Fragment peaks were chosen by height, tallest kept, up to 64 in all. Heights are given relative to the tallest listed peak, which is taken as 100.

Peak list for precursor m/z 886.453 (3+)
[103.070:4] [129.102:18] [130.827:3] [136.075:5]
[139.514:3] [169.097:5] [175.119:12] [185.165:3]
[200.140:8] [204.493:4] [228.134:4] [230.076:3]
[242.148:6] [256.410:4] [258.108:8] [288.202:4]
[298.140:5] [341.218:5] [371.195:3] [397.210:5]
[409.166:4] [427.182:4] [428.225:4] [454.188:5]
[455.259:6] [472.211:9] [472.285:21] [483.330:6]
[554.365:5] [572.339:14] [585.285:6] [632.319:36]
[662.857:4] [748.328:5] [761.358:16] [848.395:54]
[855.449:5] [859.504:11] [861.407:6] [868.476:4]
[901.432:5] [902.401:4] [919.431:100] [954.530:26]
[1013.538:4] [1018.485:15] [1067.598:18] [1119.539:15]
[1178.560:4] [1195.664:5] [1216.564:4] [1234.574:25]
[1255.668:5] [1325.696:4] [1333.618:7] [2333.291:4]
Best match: AKAIVAGDEVIQEVDTVASEC[Carbamidomethyl]PSLR
Confidence: 99%
Mods: carbamidomethylation on C21; Chemical formula: C112H189N31O41S; Theoretical neutral mass: 2656.3378 Da; Explained intensity: 74%; Backbone bonds with an ion: 18 of 24; Order not shown by the fragments: A1-K2, A3-V5, G7-E9, P22-S23
What each peak is:
[103.070:4](n/a) [129.102:18](n/a) [130.827:3](n/a) [136.075:5](n/a)
[139.514:3](n/a) [169.097:5](n/a) [175.119:12](y1+) [185.165:3](n/a)
[200.140:8](b2+) [204.493:4](n/a) [228.134:4](y4-NH3++) [230.076:3](n/a)
[242.148:6](internal IQ) [256.410:4](n/a) [258.108:8](internal QE) [288.202:4](y2+)
[298.140:5](n/a) [341.218:5](internal VIQ) [371.195:3](n/a) [397.210:5](n/a)
[409.166:4](n/a) [427.182:4](n/a) [428.225:4](b9++) [454.188:5](n/a)
[455.259:6](y4-NH3+) [472.211:9](n/a) [472.285:21](y4+) [483.330:6](b5+)
[554.365:5](b6+) [572.339:14](n/a) [585.285:6](n/a) [632.319:36](y5+)
[662.857:4](b13++) [748.328:5](n/a) [761.358:16](y6+) [848.395:54](y7+)
[855.449:5](b9+) [859.504:11](n/a) [861.407:6](n/a) [868.476:4](n/a)
[901.432:5](y8-H2O+) [902.401:4](y8-NH3+) [919.431:100](y8+) [954.530:26](b10+)
[1013.538:4](b20++) [1018.485:15](y9+) [1067.598:18](b11+) [1119.539:15](y10+)
[1178.560:4](n/a) [1195.664:5](b12+) [1216.564:4](y11-H2O+) [1234.574:25](y11+)
[1255.668:5](n/a) [1325.696:4](n/a) [1333.618:7](y12+) [2333.291:4](n/a)

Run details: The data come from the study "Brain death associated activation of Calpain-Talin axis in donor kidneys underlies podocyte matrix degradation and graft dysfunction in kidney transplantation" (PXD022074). Species sampled: Homo sapiens. Recorded for this sample: run type: fraction series; material: kidney cortex biopsy, pooled; fraction: gel slice 12. Proteolysis: trypsin. What were the spectra measured on? Q Exactive HF.